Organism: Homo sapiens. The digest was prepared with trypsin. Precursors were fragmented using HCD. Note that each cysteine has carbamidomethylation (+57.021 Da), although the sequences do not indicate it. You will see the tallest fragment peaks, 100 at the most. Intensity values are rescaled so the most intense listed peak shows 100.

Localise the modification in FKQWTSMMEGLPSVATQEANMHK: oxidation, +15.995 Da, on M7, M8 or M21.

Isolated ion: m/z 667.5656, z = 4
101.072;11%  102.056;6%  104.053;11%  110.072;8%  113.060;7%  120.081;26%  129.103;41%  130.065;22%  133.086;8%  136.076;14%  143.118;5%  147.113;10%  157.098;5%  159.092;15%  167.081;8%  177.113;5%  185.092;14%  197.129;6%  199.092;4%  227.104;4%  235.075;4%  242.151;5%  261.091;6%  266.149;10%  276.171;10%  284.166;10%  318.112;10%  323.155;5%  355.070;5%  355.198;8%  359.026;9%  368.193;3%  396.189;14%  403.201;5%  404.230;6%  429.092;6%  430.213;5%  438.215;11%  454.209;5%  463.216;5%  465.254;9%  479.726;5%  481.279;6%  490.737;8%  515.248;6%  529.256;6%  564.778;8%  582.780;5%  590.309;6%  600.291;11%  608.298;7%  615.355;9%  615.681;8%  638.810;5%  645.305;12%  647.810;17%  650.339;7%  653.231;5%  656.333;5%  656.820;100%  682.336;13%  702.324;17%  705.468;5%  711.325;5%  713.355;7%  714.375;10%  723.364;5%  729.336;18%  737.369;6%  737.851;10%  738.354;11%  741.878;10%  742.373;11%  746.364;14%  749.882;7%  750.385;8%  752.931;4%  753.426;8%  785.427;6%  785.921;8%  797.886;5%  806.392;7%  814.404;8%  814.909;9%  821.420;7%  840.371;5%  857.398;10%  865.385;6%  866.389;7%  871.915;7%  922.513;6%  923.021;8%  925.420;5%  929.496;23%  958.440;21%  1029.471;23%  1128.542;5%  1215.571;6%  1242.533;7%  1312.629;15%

The site of modification is M7; the peptide is FKQWTSM(ox)MEGLPSVATQEANMHK. b7^2+ at 463.216, y16^2+ at 871.915 and b7 at 925.420 can be matched with the modification on M7, but not with it on M8. When tested against y12^2+ at 656.820, y8 at 958.440 and y9 at 1029.471, the placement at M7 holds and the placement at M21 does not.

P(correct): 0.99
Fragment matches: 101.07 Imm-Q, 102.06 Imm-E, 104.05 Imm-M, 110.07 Imm-H, 120.08 Imm-F, 129.10 y1-H2O, 147.11 y1, 157.10 int. PS-CO, 159.09 Imm-W, 167.08 int. PS-H2O, 185.09 int. PS, 235.08 int. SM(ox), 261.09 int. ME, 276.17 b2, 284.17 y2, 318.11 int. MEG, 355.20 int. GLPS, 404.23 b3, 438.22 y12^3+, 454.21 b7-H2O^2+, 463.22 b7^2+, 479.73 y8^2+, 515.25 y9^2+, 529.26 y4, 564.78 y10^2+, 590.31 b4, 600.29 y5, 608.30 y11^2+, 647.81 y12-H2O^2+, 656.82 y12^2+, 711.33 y6-H2O, 713.36 y13^2+, 729.34 y6, 741.88 y14^2+, 742.37 y14^2+ iso1, 797.89 y15-NH3^2+, 806.39 y15^2+, 840.37 y7-NH3, 857.40 y7, 871.92 y16^2+, 925.42 b7, 958.44 y8, 1029.47 y9, 1128.54 y10, 1215.57 y11, 1242.53 b10, 1312.63 y12